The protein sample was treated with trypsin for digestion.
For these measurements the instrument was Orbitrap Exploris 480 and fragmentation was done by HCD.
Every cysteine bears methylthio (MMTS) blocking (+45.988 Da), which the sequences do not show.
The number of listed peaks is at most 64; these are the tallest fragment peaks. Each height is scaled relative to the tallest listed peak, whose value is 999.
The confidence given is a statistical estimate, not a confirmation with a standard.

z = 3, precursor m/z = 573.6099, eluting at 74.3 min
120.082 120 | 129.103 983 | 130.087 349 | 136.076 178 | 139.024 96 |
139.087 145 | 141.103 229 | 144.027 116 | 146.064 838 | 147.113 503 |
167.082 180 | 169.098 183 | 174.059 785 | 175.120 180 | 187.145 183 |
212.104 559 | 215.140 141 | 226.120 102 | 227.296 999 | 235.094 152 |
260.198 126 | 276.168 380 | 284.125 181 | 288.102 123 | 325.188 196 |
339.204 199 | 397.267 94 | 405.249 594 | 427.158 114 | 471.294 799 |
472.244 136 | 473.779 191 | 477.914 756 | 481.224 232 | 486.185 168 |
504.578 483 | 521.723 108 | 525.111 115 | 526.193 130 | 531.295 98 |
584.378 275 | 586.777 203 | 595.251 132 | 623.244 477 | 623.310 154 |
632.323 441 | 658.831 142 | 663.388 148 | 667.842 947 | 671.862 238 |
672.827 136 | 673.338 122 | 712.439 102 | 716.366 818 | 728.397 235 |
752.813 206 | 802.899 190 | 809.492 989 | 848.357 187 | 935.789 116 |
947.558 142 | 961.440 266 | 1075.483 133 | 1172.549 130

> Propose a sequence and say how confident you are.
[+42.0106]-MNPADSDHPQLPNIK - 99%

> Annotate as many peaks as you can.
y1-H2O+ at 129.10, y1-NH3+ at 130.09, int. PA-CO at 141.10, a1+ at 146.06, y1+ at 147.11, int. PA at 169.10, b1+ at 174.06, int. NP at 212.10, int. PQ at 226.12, y2+ at 260.20, int. PAD at 284.13, b2+ at 288.10, int. LPN at 325.19, int. PQL at 339.20, y7++ at 405.25, y4+ at 471.29, y8++ at 473.78, y13+++ at 477.91, int. PADSD at 486.19, y9++ at 531.30, y5+ at 584.38, int. PADSDH at 623.24, y11++ at 632.32, y12-H2O++ at 658.83, int. PQLPNI at 663.39, y12++ at 667.84, y6+ at 712.44, y13++ at 716.37, y7+ at 809.49